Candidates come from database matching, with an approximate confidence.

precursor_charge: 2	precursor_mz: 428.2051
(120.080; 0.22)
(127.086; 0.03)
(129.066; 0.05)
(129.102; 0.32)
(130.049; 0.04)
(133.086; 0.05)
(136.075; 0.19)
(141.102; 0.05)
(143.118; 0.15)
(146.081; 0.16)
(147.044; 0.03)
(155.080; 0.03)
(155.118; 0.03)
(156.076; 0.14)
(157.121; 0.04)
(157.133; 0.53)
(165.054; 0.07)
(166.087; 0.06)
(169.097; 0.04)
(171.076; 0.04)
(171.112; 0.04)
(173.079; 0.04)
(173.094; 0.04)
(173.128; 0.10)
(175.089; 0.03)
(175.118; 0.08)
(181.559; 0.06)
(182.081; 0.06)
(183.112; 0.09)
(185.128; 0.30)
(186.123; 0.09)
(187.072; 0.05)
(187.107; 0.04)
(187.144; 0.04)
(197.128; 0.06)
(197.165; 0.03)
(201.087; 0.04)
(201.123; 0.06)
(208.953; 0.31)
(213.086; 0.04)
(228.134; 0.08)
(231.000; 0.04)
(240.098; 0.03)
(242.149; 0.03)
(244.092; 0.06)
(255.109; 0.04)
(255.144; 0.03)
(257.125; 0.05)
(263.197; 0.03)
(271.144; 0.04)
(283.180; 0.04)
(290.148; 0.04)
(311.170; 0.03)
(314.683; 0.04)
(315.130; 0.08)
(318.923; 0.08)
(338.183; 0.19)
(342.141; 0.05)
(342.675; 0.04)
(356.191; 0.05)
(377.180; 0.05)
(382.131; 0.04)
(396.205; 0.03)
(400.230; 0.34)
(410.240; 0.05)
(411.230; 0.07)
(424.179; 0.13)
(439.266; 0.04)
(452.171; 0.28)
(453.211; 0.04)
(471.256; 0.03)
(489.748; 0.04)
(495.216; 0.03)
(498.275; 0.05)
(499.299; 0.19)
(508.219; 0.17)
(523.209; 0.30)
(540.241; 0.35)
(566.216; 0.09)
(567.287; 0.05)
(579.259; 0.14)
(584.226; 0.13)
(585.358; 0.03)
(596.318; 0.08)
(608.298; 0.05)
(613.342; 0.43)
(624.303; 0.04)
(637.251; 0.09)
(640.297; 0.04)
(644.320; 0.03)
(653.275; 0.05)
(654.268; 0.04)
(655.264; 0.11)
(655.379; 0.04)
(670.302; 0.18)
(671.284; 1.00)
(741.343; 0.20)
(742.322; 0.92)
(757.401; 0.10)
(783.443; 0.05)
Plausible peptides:
#1 IAMSDRY (confidence 99%)
Molecular formula: C36H58N10O12S; Calculated mass: 854.3956 Da; Share of listed intensity explained: 35%; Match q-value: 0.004; Specificity: one end was not made by the enzyme; Stretches of unproven order: none
Peak assignments: 136.075 = imm. Y, 157.133 = a2, 182.081 = y1, 185.128 = b2, 338.183 = y2, 453.211 = y3, 523.209 = y4-NH3, 540.241 = y4, 653.275 = y5-H2O, 671.284 = y5, 742.322 = y6

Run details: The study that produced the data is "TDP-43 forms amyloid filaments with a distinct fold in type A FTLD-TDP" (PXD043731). Sample organism: Homo sapiens. The peptides result from digestion with chymotrypsin. Acquisition details: instrument Orbitrap Eclipse, fragmentation HCD.